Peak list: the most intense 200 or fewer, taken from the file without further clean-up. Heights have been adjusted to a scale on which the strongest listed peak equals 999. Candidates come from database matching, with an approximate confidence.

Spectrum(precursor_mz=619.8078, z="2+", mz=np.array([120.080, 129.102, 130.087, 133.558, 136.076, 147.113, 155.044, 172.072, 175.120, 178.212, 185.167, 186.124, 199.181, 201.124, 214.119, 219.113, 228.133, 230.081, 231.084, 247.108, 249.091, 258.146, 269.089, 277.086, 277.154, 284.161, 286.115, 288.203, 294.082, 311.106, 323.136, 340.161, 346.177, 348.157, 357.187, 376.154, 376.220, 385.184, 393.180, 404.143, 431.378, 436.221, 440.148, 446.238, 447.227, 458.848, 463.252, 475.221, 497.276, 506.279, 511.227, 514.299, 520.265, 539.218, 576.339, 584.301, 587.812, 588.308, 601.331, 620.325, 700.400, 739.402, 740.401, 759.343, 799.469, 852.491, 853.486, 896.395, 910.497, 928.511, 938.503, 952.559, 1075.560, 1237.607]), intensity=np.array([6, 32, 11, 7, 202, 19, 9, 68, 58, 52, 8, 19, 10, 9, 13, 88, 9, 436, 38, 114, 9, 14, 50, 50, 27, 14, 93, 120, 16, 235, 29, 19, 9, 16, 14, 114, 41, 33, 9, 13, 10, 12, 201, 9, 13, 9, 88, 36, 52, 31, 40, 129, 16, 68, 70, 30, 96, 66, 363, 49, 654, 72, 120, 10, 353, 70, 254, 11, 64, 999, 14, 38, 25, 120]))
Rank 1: YM(+15.99)EVVSPELR
ID confidence: 0.99
Molecular formula: C54H87N13O18S
Mass error: -0.2 ppm
From protein: Nucleolar protein 9 (LOC113494430, A0A7E5VJV3)
Order not fixed by the main ion series: Y1-M2, P7-E8
Peaks accounted for:
imm Y 136.076
y1 175.120
b2-CH4SO 247.108
M(+15.99)E-CO internal 249.091
M(+15.99)E internal 277.086
VSP internal 284.161
y2 288.203
b2 311.106
M(+15.99)EV internal 376.154
b3 440.148
b4-CH4SO 475.221
y4-NH3 497.276
y4 514.299
b4 539.218
y5-NH3 584.301
parent-CH4SO²⁺ 587.812
y5 601.331
y6 700.400
y7 799.469
y8-H2O 910.497
y8 928.511

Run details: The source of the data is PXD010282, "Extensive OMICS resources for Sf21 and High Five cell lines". Species in the dataset: Spodoptera frugiperda and Trichoplusia ni. Conditions of this sample: strain: High Five; material: cells; extract: tryptic peptides, high pH reversed-phase prefractionated; method: MaxQuant Andromeda peak list, HCD FTMS. Digestion: trypsin. Charge deconvolution was applied to those fragments whose charge was readable.